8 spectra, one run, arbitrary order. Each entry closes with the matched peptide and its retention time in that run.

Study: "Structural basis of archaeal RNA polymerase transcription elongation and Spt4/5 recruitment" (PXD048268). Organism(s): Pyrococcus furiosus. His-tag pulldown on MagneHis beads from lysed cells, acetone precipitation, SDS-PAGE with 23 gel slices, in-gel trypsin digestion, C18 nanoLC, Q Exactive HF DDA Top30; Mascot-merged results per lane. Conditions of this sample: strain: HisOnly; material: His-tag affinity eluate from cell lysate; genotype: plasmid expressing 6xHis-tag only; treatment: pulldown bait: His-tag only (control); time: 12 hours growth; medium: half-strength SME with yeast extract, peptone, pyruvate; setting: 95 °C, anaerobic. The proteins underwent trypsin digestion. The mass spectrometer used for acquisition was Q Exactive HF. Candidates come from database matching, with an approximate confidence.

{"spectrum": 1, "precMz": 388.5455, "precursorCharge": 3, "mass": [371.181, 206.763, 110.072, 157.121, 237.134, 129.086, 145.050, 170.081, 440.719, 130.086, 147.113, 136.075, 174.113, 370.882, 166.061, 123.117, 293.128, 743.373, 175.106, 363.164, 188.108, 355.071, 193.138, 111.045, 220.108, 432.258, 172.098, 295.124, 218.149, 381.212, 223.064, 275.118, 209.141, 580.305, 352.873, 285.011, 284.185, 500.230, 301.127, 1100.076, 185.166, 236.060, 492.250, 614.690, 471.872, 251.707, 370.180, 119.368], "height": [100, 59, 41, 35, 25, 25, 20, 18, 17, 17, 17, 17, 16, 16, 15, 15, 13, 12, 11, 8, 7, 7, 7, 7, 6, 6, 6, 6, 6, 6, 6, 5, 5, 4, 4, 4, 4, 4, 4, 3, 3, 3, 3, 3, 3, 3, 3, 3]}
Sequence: ALVHYAQYAK, probability 0.99
Marked peaks: imm. H (110.072), y1-NH3 (130.086), imm. Y (136.075), y1 (147.113), y2 (218.149), internal YAQ (363.164), y3 (381.212), y7^2+ (440.719), y4-NH3 (492.250), y5 (580.305), y6 (743.373)
RT: 21.5 min

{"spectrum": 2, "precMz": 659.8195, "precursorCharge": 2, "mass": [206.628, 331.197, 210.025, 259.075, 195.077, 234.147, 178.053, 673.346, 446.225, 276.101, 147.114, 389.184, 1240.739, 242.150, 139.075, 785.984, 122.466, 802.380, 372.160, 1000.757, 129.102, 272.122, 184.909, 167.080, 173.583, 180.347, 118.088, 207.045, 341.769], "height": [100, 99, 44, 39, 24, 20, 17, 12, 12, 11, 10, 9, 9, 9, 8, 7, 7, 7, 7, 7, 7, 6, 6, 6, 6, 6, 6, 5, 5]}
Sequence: QM[Oxidation]LQEAGVDPSK, probability 0.99
Marked peaks: y1-H2O (129.102), y1 (147.114), y2 (234.147), internal LQ (242.150), b2-NH3 (259.075), internal GVD (272.122), b2 (276.101), y3 (331.197), b3-NH3 (372.160), b3 (389.184), y4 (446.225), y7 (673.346), y8 (802.380)
RT: 18.4 min

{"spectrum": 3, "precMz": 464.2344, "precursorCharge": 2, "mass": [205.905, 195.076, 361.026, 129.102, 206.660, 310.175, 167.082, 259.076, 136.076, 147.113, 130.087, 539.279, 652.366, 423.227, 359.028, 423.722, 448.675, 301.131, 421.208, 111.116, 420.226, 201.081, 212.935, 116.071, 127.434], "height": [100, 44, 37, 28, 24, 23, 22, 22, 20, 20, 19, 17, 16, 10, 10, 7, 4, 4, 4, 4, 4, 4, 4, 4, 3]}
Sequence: QM[Oxidation]LTQYK, probability 0.99
Marked peaks: y1-H2O (129.102), y1-NH3 (130.087), imm. Y (136.076), y1 (147.113), b2-NH3 (259.076), y2 (310.175), y3-H2O (420.226), y3-NH3 (421.208), y4 (539.279), y5 (652.366)
RT: 16.2 min

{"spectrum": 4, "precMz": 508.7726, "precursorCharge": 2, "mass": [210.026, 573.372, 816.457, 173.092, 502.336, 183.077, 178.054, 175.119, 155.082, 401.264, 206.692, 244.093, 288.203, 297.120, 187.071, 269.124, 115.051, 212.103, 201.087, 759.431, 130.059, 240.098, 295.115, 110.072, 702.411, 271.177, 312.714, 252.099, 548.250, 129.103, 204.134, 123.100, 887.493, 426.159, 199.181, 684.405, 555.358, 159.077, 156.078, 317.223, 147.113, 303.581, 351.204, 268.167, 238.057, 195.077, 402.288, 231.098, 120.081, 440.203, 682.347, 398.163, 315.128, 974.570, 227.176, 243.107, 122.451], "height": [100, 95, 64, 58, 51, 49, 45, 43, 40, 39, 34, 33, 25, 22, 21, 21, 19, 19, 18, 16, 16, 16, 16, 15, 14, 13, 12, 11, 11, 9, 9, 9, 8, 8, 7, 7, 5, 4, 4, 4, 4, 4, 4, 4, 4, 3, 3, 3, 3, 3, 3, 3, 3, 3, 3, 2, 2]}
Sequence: EAGGEATLLR, probability 0.99
Marked peaks: internal GG (115.051), internal GE-CO (159.077), a2 (173.092), y1 (175.119), b2-H2O (183.077), internal GE (187.071), internal LL-CO (199.181), b2 (201.087), internal LL (227.176), b3-H2O (240.098), internal GGE (244.093), y2-NH3 (271.177), y2 (288.203), b4-H2O (297.120), b4 (315.128), b5-H2O (426.159), y4 (502.336), y5-H2O (555.358), y5 (573.372), y6-H2O (684.405), y6 (702.411), y7 (759.431), y8 (816.457), y9 (887.493)
RT: 23.5 min

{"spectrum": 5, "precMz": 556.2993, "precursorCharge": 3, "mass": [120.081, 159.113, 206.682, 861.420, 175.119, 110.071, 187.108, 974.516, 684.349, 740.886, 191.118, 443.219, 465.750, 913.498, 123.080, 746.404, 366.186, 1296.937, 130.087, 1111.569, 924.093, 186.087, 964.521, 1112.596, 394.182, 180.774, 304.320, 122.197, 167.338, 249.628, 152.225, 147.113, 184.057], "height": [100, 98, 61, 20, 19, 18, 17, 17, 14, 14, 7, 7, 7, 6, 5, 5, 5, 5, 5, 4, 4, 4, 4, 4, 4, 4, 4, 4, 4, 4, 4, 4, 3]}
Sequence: SVIGQAHLDELLSER, probability 0.99
Marked peaks: imm. H (110.071), a2 (159.113), y1 (175.119), internal GQ (186.087), b2 (187.108), internal GQAH (394.182), y12^2+ (684.349), y13^2+ (740.886), y6 (746.404), y7 (861.420), y8 (974.516), y9 (1111.569)
RT: 37.9 min

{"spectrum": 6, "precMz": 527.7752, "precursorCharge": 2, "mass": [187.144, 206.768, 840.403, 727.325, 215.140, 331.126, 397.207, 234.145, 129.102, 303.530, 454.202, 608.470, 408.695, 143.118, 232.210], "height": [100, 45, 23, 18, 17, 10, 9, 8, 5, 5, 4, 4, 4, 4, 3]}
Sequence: TLLSQDYSK, probability 0.99
Marked peaks: y1-H2O (129.102), a2 (187.144), b2 (215.140), y2 (234.145), internal SQD (331.126), y3 (397.207), y6 (727.325), y7 (840.403)
RT: 22.6 min

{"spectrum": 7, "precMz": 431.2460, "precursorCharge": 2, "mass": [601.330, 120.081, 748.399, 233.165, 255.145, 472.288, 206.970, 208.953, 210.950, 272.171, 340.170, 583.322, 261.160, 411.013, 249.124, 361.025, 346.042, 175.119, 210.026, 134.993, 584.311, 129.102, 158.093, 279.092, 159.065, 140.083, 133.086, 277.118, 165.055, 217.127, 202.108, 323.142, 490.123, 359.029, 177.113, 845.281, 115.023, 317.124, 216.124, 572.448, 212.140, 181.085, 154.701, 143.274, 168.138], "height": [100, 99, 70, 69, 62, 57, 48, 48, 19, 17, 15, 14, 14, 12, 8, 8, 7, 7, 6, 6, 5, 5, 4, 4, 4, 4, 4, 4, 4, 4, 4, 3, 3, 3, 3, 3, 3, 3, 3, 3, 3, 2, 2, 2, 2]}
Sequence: IFESLPR, probability 0.99
Marked peaks: imm. F (120.081), y1-NH3 (158.093), y1 (175.119), a2 (233.165), internal FE-CO (249.124), y2-NH3 (255.145), b2 (261.160), y2 (272.171), internal FE (277.118), y4 (472.288), y5-H2O (583.322), y5 (601.330), y6 (748.399)
RT: 28.9 min

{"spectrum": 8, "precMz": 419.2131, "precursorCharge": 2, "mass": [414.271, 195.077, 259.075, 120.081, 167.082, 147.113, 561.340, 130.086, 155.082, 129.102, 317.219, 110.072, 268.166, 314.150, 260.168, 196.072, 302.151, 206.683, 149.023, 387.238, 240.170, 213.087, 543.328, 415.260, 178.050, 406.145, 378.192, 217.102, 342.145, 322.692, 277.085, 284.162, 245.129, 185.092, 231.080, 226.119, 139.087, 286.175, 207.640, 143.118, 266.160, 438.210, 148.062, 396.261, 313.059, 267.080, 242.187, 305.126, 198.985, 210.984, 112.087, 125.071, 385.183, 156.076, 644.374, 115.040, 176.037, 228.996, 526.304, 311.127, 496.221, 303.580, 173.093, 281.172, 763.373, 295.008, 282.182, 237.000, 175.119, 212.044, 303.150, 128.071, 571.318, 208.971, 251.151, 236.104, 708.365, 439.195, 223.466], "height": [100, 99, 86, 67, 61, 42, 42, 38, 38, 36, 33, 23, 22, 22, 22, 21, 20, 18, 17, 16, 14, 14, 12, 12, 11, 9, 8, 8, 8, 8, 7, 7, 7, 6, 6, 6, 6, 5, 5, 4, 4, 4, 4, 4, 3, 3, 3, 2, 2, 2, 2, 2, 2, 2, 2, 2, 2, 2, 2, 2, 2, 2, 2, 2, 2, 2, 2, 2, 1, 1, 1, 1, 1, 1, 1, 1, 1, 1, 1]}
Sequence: EM[Oxidation]FPGIK, probability 0.99
Marked peaks: imm. F (120.081), y1-H2O (129.102), y1-NH3 (130.086), y1 (147.113), internal PG (155.082), y4^2+ (207.640), b2-CH4SO (213.087), y2-H2O (242.187), internal FP (245.129), b2-H2O (259.075), internal PGI (268.166), b2 (277.085), y5^2+ (281.172), internal FPG (302.151), y3 (317.219), y4-H2O (396.261), b3-H2O (406.145), y4 (414.271), y5 (561.340), y6-CH4SO (644.374)
RT: 26.1 min